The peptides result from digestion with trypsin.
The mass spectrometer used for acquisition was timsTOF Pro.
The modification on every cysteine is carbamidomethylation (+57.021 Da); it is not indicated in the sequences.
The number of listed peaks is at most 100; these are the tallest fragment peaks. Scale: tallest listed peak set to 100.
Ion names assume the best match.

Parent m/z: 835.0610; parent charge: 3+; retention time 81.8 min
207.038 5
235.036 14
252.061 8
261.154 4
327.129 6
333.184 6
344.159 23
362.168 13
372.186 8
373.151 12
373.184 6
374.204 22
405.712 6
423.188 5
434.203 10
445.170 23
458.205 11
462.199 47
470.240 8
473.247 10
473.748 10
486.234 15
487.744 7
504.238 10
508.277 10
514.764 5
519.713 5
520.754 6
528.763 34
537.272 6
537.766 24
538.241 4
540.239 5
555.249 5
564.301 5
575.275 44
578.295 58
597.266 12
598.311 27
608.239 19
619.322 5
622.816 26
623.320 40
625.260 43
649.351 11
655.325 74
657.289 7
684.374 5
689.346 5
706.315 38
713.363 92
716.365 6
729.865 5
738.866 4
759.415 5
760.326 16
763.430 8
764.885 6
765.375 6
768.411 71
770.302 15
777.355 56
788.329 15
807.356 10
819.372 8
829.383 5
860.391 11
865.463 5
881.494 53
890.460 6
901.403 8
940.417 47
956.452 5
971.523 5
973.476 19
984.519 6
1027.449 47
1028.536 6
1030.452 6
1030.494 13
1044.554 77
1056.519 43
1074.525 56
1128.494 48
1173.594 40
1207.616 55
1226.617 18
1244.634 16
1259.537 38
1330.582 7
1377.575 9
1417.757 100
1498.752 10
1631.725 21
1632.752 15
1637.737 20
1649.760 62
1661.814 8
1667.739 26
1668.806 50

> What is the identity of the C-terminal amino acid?
Lysine [K].

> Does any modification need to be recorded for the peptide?
Yes, the peptide carries oxidation on M4.

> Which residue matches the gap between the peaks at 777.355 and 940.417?
The separation is 163.062, consistent with tyrosine (Y) at residue mass 163.063.

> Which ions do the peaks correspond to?
  261.154 y2 +NK
  504.238 y4 +NE
  575.275 y5 +A
  706.315 y6 +M
  777.355 y7 +A
  940.417 y8 +Y
  1027.449 y9 +S
  1128.494 y10 +T
  1259.537 y11 +M
  1330.582 y12 +A
  486.234 b4
  713.363 b6 +IN
  973.476 b8 +PY
  1074.525 b9 +T
  1173.594 b10 +V
  1244.634 b11 +A
  372.186 y3-H2O
  760.326 y7-NH3
  462.199 y8-NH3++
  956.452 b8-NH3
  1056.519 b9-H2O
  1226.617 b11-H2O
  829.383 precursor-NH3+++
  344.159 internal PYT-H2O
  362.168 internal PYT
  373.151 internal PQM[+15.9949]
  423.188 internal TSYA

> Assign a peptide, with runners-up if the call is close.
{"LPQM[+15.9949]INPYTVAMTSYAMANENK": "secure, 98%"}

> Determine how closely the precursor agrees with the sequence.
That is an error of +0.7 ppm, since the calculated m/z is 835.0604.

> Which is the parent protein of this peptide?
Uncharacterized protein (A0A8C1RU55, Cyprinus carpio), residues 1158 to 1179; it is shared, with other genes numbering 15.

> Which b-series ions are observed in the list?
b4, b6, b8, b9, b10 and b11.